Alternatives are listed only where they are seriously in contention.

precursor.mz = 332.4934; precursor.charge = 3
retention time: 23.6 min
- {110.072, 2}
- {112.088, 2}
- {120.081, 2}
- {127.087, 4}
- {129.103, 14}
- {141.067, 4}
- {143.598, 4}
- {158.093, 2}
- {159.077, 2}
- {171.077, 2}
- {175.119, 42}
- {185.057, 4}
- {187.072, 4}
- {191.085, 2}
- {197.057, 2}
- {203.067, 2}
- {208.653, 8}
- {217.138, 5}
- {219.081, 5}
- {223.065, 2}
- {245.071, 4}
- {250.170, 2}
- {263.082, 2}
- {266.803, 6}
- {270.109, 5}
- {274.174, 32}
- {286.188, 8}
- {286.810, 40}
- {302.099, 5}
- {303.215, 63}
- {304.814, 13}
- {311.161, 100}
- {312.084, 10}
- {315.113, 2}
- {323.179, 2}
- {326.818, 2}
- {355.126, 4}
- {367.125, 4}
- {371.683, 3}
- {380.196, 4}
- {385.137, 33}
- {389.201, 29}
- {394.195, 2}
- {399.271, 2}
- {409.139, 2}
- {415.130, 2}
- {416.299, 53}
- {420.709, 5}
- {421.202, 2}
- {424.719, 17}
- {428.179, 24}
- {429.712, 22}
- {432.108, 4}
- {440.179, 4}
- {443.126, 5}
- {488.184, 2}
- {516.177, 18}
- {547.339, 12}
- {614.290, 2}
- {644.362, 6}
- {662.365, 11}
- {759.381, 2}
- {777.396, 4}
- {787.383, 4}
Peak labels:
- 311.161: precursor-CH4SO^3+
- 303.215: y2
- 416.299: y3
- 175.119: y1
- 385.137: b4-CH4SO
- 274.174: y4^2+
- 389.201: y6^2+
- 516.177: b5-CH4SO
- 424.719: y7^2+
- 547.339: y4
- 662.365: y5
- 286.188: y2-NH3
- 208.653: y3^2+
- 644.362: y5-H2O
- 302.099: int ADD
- 219.081: b2
- 270.109: b3-CH4SO
- 777.396: y6
- 143.598: y2-NH3^2+
- 187.072: int AD
- 380.196: y6-H2O^2+
- 159.077: int AD-CO
- 191.085: a2
- 399.271: y3-NH3
- 158.093: y1-NH3
- 759.381: y6-H2O
- 112.088: imm(R-NH3)
- 326.818: precursor-NH3^3+
Sequence: M[+15.9949]ADDMLKR
ID confidence: 0.99
Competing matches: none
Elemental formula: C39H70N12O14S2 | Precursor error: +0.8 ppm | From protein: 2-amino-3-ketobutyrate coenzyme A ligase, mitochondrial (GCAT, O75600) | Position in protein: 362-369 | Protein's organism: Homo sapiens | Residues whose order the peaks leave open: none

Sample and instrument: The sample under study is from Homo sapiens. Digested with trypsin. The technique used to fragment the peptides was HCD.